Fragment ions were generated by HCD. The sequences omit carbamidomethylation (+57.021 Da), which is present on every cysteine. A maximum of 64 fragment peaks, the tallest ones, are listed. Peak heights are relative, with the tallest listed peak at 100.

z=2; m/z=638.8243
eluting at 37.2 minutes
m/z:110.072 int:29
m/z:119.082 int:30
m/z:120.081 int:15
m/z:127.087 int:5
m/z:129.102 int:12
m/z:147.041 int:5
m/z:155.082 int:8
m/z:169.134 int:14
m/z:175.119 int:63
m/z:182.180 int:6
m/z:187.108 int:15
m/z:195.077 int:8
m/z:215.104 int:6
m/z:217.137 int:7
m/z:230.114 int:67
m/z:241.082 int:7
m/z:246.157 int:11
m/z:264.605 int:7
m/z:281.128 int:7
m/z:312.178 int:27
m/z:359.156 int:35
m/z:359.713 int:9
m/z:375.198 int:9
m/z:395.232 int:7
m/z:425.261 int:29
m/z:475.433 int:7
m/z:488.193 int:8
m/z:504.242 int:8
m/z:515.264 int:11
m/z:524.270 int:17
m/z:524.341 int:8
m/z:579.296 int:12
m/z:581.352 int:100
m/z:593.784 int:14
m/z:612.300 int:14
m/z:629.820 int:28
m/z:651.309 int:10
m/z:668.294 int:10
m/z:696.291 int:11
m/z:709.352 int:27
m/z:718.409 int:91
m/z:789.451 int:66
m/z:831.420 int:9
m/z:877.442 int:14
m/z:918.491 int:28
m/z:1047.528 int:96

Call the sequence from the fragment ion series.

At charge 2+, a precursor m/z of 638.8243 gives a neutral mass of 1275.634 Da.

The y ions, taken from the C-terminus, build up from water plus a proton (19.018):
y1 175.119: +156.101 = R
y2 312.178: +137.059 = H
y3 425.261: +113.083 = L/I
y 581.352: +156.091 = a gap, perhaps R, or G + V
y 718.409: +137.057 = H
y 789.451: +71.042 = A
y 918.491: +129.040 = E
y 1047.528: +129.037 = E
Taking the last y ion from MH+ leaves 229.11 = a gap, perhaps Q + T

Here is the b series, read from the N-terminus and starting from a proton (1.007):
b2 230.114: +229.107 = a gap, perhaps Q + T
b3 359.156: +129.042 = E
b4 488.193: +129.037 = E
b6 696.291: +208.098 = a gap, perhaps A + H

Sequence with mass gaps: [gap 229.107]EEAH[gap 156.091]LHR. Mass does not tell L from I, so L stands for either.

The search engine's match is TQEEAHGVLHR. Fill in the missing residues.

TQ weighs 229.106, for the gap of 229.107.
GV weighs 156.090, for the gap of 156.091.
Whole peptide: calculated 1275.632 Da, measured 1275.634.

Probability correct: 0.99
Annotation: 110.072 is imm H; 175.119 is y1; 230.114 is b2; 312.178 is y2; 359.156 is b3; 359.713 is y6 2+; 395.232 is y7 2+; 425.261 is y3; 488.193 is b4; 515.264 is y9-H2O 2+; 524.270 is y9 2+; 579.296 is y10-H2O 2+; 581.352 is y5; 629.820 is prec-H2O 2+; 696.291 is b6; 718.409 is y6; 789.451 is y7; 918.491 is y8; 1047.528 is y9